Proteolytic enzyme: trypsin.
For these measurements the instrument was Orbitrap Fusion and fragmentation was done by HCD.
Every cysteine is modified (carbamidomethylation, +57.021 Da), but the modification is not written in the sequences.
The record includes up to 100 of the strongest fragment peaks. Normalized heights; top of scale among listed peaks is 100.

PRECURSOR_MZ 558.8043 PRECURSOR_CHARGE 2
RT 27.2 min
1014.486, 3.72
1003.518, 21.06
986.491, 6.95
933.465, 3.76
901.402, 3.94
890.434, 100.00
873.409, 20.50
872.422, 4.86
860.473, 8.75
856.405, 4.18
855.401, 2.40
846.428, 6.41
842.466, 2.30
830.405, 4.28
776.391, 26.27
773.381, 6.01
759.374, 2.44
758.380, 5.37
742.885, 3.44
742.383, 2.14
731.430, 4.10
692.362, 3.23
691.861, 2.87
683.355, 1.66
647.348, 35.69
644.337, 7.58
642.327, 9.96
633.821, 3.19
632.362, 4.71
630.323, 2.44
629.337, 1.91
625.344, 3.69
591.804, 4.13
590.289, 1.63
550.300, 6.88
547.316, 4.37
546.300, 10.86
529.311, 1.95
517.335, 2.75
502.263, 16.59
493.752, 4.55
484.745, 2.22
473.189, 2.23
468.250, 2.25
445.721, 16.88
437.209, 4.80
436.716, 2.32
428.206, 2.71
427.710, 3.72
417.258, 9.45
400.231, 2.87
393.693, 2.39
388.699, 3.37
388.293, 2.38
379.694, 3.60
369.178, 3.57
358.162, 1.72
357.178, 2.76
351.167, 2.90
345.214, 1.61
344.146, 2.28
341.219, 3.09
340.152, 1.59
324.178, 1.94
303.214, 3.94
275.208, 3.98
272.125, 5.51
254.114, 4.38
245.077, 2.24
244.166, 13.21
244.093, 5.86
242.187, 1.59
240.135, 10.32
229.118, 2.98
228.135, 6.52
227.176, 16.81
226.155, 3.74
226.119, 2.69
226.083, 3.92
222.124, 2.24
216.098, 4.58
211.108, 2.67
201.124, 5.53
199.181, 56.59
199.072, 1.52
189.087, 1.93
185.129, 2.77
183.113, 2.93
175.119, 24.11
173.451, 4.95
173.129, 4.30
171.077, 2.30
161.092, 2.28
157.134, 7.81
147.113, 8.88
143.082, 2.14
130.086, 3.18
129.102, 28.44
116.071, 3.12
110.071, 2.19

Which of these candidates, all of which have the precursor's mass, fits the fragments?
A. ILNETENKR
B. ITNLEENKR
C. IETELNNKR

A fits best.

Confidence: 0.99
Matched peaks:
175.119: y1
303.214: y2
417.258: y3
546.300: y4
647.348: y5
324.178: y5^2
776.391: y6
388.699: y6^2
890.434: y7
445.721: y7^2
1003.518: y8
502.263: y8^2
227.176: b2
341.219: b3
400.231: y3-NH3
629.337: y5-H2O
630.323: y5-NH3
758.380: y6-H2O
379.694: y6-H2O^2
872.422: y7-H2O
873.409: y7-NH3
436.716: y7-H2O^2
437.209: y7-NH3^2
986.491: y8-NH3
493.752: y8-NH3^2
199.181: a2
216.098: internal-NE-CO
226.083: internal-NE-H2O
228.135: internal-LN
244.093: internal-NE
357.178: internal-LNE